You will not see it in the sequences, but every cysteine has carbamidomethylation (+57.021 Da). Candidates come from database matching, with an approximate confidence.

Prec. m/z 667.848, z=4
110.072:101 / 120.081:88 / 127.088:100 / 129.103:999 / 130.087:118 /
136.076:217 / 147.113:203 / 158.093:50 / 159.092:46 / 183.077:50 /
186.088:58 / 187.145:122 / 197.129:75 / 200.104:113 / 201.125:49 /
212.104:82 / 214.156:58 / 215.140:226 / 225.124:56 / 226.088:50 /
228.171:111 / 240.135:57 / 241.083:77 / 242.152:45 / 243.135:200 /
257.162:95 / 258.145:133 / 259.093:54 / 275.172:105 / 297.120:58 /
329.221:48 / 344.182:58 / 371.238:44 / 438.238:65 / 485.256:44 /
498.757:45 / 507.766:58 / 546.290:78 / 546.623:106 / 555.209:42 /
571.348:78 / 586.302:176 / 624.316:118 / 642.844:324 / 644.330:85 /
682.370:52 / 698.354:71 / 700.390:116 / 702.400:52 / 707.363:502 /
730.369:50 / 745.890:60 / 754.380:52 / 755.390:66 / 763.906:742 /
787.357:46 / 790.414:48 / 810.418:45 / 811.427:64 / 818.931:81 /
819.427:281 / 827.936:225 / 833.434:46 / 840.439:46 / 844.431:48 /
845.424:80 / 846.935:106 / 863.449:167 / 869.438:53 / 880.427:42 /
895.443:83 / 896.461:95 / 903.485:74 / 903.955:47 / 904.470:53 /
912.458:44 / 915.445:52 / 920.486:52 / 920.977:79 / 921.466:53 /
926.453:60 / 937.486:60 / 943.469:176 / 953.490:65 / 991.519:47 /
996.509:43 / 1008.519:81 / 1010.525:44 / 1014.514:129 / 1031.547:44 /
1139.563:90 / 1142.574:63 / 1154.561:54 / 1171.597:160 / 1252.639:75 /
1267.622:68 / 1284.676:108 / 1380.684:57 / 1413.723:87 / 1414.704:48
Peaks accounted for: 147.113 is y1+ +K, 275.172 is y2+ +Q, 438.238 is y3+ +Y, 624.316 is y4+ +W, 895.443 is y6+ +RD, 1008.519 is y7+ +I, 1171.597 is y8+ +Y, 586.302 is y8++, 1284.676 is y9+ +I, 642.844 is y9++, 1413.723 is y10+ +E, 707.363 is y10++, 763.906 is y11++ +L, 827.936 is y12++ +Q, 863.449 is y13++ +A, 920.486 is y14++ +N, 228.171 is b2+ +VK, 329.221 is b3+ +T, 571.348 is b5+ +LE, 700.390 is b6+ +E, 943.469 is b8+ +EN, 1014.514 is b9+ +A, 507.766 is b9++, 1142.574 is b10+ +Q, 129.103 is y1-H2O+, 130.087 is y1-NH3+, 257.162 is y2-H2O+, 258.145 is y2-NH3+, 1154.561 is y8-NH3+, 698.354 is y10-H2O++, 755.390 is y11-NH3++, 818.931 is y12-H2O++, 819.427 is y12-NH3++, 682.370 is b6-H2O+, 811.427 is b7-H2O+, 926.453 is b8-NH3+, 996.509 is b9-H2O+, 498.757 is b9-H2O++, 1252.639 is b20-H2O++, 158.093 is internal-NA-CO, 186.088 is internal-NA, 187.145 is internal-TL-CO, 197.129 is internal-TL-H2O, 200.104 is internal-AQ, 214.156 is internal-QL-CO, 215.140 is internal-TL, 225.124 is internal-LE-H2O, 241.083 is internal-EE-H2O, 242.152 is internal-QL, 243.135 is internal-LE, 259.093 is internal-EE, 344.182 is internal-TLE, 136.076 is imm Y, 159.092 is imm W
Sequences that fit:
#1 VKTLEEENAQLEIYIRDWYQK (99%)
Mods: none
Monoisotopic mass: 2667.3544 Da
Matched intensity: 73%
Bond coverage: 17 of 20
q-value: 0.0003
Neutral mass: 2667.363 Da

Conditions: Species in the dataset: Anolis carolinensis and Pogona vitticeps. Conditions of this sample: material: back skin. Peptides were generated by digestion with trypsin. Which instrument and fragmentation? Orbitrap Exploris 480 and HCD.